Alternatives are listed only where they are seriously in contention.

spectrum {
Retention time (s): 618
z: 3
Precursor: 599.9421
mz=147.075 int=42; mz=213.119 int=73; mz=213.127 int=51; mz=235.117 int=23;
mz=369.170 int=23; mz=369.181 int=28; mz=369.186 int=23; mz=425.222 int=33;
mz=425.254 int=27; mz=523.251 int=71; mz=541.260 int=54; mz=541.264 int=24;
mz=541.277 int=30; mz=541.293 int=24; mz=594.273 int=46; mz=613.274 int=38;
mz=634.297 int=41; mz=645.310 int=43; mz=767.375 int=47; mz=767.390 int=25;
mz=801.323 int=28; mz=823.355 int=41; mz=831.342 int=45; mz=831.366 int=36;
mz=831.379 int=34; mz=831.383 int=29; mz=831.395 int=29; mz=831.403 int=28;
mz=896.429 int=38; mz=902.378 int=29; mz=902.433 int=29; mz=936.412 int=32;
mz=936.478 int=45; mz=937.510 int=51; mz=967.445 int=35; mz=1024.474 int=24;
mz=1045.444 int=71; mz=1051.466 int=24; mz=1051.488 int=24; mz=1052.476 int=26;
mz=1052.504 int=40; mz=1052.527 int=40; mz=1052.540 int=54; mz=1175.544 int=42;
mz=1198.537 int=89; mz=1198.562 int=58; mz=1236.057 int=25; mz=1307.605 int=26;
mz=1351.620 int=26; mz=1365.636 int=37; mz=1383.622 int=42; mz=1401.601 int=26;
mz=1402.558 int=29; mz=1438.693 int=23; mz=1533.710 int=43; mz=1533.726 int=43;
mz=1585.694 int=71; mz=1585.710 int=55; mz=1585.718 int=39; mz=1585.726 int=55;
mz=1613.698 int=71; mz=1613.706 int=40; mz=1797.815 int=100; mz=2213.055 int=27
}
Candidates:
1. SPPSTAPGGSGAGEERM(+15.99)PP 0.99
PTMs: oxidation on M17; Calculated monoisotopic mass: 1796.7999 Da; Precursor error: +2.5 ppm; Bonds covered: 9 of 18; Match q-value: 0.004; Taxon: Homo sapiens; Precursor neutral mass: 1796.804 Da; Order taken from the database: S1-P2, P3-S4, T5-A6, P7-G11, E15-R16
Ion assignments: 213.127 (y2+) | 645.310 (y5+) | 831.366 (y7+) | 902.378 (y8+) | 1613.706 (y17+) | 369.181 (b4+) | 541.260 (b6+) | 896.429 (b11+) | 967.445 (b12+) | 1024.474 (b13+) | 1438.693 (b16+) | 1585.694 (b17+) | 767.375 (y7-CH4SO+) | 1365.636 (y15-CH4SO+) | 523.251 (b6-H2O+) | 594.273 (prec-NH3+++) | 1797.815 (prec+)

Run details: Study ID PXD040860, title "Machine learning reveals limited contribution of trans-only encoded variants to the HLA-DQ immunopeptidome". Biological source: Homo sapiens. Experimental condition: run type: fraction series; strain: IHW09031; material: HLA-homozygous B lymphoblastoid cells; medium: RPMI with 15% fetal bovine serum and sodium pyruvate; extract: HLA-DQ-bound peptides (SPVL3 antibody affinity eluate); fraction: RP-HPLC fraction 15. The peptides went into the measurement without being digested by a protease. Instrument = TripleTOF 5600.